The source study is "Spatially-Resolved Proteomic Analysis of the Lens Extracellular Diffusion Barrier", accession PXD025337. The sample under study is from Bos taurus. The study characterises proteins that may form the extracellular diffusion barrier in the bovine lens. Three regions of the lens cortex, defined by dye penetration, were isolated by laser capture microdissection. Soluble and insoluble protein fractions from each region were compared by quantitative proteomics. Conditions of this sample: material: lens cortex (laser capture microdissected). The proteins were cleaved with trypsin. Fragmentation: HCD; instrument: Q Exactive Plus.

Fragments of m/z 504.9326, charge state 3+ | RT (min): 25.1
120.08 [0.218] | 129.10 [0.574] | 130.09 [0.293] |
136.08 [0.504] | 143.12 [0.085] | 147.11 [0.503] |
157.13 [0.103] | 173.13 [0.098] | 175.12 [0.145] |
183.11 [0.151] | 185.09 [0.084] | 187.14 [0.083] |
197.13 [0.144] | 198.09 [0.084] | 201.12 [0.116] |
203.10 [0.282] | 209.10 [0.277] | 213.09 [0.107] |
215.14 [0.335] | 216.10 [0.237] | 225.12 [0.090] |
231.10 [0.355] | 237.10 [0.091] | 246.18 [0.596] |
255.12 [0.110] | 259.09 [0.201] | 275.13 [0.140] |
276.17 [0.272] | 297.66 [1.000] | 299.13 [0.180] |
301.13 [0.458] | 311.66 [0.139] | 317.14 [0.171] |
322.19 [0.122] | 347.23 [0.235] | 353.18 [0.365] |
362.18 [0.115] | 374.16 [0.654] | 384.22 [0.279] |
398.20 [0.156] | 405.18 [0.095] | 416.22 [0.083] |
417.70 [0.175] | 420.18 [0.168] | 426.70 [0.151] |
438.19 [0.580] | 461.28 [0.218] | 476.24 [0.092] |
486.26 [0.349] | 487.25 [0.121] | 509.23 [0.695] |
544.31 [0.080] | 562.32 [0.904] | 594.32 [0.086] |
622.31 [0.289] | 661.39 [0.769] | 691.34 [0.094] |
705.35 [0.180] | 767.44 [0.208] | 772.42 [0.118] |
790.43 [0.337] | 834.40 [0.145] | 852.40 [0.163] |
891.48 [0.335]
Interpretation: YHHAITEVTNTVK
Est. probability: 0.99
Runners-up: none found
Modifications: none
Calculated mass: 1511.7732 Da
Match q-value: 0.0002
Protein match: ADP-ribosyltransferase 4 (SMCO3, E1BAP9)
Precursor neutral mass: 1511.776 Da
Annotation:
ion	m/z
y1-H2O+	129.10
y1-NH3+	130.09
Imm-Y	136.08
y1+	147.11
internal VT-CO	173.13
internal VT-H2O	183.11
internal IT-CO	187.14
internal IT-H2O	197.13
internal TN-H2O	198.09
internal VT	201.12
internal TE-CO	203.10
internal HA	209.10
internal TE-H2O	213.09
internal IT	215.14
internal TN	216.10
internal TE	231.10
y2+	246.18
b4++	255.12
internal HH	275.13
internal TNT-H2O	299.13
b2+	301.13
b5++	311.66
internal TNT	317.14
internal HAI	322.19
y3+	347.23
b6-H2O++	353.18
b6++	362.18
internal VTNT	416.22
b7-H2O++	417.70
b3-H2O+	420.18
b7++	426.70
b3+	438.19
y4+	461.28
b8++	476.24
b4+	509.23
y5-H2O+	544.31
y5+	562.32
a5+	594.32
b5+	622.31
y6+	661.39
b6-H2O+	705.35
y7-H2O+	772.42
y7+	790.43
b7-H2O+	834.40
b7+	852.40
y8+	891.48